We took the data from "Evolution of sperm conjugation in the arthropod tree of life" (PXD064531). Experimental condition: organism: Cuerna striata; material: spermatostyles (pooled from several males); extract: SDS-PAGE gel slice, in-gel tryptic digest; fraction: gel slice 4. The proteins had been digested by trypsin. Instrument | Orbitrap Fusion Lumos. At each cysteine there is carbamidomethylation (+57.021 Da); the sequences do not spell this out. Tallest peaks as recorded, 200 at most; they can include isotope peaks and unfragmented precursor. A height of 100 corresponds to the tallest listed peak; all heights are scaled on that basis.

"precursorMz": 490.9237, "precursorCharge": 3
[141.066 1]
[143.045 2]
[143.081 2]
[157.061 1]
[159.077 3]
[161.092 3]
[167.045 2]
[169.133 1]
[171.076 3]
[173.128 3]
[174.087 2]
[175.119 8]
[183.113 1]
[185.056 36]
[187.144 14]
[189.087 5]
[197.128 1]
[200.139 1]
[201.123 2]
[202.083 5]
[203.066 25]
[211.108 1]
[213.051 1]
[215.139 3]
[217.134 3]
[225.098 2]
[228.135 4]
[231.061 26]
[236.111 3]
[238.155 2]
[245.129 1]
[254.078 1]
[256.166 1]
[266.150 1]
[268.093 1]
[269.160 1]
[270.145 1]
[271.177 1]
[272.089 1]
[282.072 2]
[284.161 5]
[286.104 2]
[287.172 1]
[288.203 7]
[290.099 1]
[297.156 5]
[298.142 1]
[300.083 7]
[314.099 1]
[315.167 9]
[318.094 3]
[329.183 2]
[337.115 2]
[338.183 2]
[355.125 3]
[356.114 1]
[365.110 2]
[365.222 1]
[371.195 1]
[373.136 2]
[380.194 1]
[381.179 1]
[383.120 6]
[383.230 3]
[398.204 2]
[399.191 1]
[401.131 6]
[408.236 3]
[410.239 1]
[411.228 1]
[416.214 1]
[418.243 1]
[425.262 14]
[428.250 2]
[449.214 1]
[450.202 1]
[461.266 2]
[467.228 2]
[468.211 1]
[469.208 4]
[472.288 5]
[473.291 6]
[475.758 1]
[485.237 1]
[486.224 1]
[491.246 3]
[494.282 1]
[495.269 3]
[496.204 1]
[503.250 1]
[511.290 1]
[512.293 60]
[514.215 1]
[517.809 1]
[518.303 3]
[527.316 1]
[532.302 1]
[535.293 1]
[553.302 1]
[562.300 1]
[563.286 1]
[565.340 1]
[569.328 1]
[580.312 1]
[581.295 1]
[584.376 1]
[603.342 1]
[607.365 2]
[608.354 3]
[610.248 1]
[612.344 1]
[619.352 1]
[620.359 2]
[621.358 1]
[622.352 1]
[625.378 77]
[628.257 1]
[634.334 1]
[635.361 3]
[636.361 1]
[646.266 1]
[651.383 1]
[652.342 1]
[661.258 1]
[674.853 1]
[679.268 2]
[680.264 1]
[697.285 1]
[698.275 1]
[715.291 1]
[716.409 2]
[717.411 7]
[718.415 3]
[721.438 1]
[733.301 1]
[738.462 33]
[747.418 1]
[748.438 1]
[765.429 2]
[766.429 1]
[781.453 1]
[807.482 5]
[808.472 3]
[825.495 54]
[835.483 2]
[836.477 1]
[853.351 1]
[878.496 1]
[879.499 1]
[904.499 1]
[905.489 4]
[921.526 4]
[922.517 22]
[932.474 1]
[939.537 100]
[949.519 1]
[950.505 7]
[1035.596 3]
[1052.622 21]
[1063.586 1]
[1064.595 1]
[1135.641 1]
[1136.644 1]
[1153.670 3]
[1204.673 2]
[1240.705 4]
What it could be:
* DDSTINSLLSHLR [0.99]
Modified residues: none
Molecular formula: C61H103N19O23
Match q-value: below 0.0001
Interpreted peaks: internal ST-CO (161.092) | internal ST-H2O (171.076) | internal SL-CO (173.128) | internal NS-CO (174.087) | y1+ (175.119) | internal SL-H2O (183.113) | internal TI-CO (187.144) | internal ST (189.087) | internal TI-H2O (197.128) | internal IN-CO (200.139) | internal SL (201.123) | internal NS (202.083) | a2+ (203.066) | b2-H2O+ (213.051) | internal TI (215.139) | internal SH (225.098) | internal IN (228.135) | b2+ (231.061) | y2-NH3+ (271.177) | y2+ (288.203) | a3+ (290.099) | internal INS-H2O (297.156) | b3-H2O+ (300.083) | internal INS (315.167) | b3+ (318.094) | internal TIN (329.183) | internal LSH (338.183) | b4-H2O+ (401.131) | y3-NH3+ (408.236) | internal STIN (416.214) | y3+ (425.262) | internal INSL (428.250) | y8-H2O++ (461.266) | y4-H2O+ (494.282) | y4-NH3+ (495.269) | y4+ (512.293) | b5-H2O+ (514.215) | y9-H2O++ (517.809) | y9-NH3++ (518.303) | y5-H2O+ (607.365) | y5-NH3+ (608.354) | y11-NH3++ (612.344) | y5+ (625.378) | b6-H2O+ (628.257) | b6+ (646.266) | b7-H2O+ (715.291) | y6-NH3+ (721.438) | b7+ (733.301) | y6+ (738.462) | y7-H2O+ (807.482) | y7-NH3+ (808.472) | y7+ (825.495) | y8-H2O+ (921.526) | y8-NH3+ (922.517) | y8+ (939.537) | y9-NH3+ (1035.596) | y9+ (1052.622) | y10+ (1153.670) | y11+ (1240.705)